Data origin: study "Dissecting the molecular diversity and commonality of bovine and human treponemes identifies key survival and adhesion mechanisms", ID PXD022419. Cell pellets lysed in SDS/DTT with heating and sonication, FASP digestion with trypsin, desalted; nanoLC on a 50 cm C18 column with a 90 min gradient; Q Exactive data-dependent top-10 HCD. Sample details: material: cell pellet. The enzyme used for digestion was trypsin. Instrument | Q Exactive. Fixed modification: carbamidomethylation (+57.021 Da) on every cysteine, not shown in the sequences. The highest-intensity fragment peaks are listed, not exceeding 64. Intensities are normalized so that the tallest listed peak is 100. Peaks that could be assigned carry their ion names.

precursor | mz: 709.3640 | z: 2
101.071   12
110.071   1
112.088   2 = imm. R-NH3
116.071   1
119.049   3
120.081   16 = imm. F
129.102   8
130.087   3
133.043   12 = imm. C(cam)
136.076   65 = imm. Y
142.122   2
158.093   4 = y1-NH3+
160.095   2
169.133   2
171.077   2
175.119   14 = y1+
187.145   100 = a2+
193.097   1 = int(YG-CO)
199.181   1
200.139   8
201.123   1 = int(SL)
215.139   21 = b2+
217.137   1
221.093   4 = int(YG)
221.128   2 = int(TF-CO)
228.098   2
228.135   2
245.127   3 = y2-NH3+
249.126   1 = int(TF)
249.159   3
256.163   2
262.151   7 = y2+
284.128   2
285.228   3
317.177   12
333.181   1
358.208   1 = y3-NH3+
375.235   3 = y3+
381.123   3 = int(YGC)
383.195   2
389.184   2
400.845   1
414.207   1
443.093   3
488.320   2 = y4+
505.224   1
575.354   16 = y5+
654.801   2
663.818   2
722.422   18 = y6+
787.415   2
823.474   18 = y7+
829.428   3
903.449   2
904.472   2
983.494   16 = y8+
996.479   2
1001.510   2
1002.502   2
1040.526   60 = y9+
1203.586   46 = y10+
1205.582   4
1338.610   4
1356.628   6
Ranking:
* TLYGCTFSLLSR | 0.99
Monoisotopic mass: 1416.7071 Da
Share of listed intensity explained: 79%
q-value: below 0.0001
Precursor neutral mass: 1416.713 Da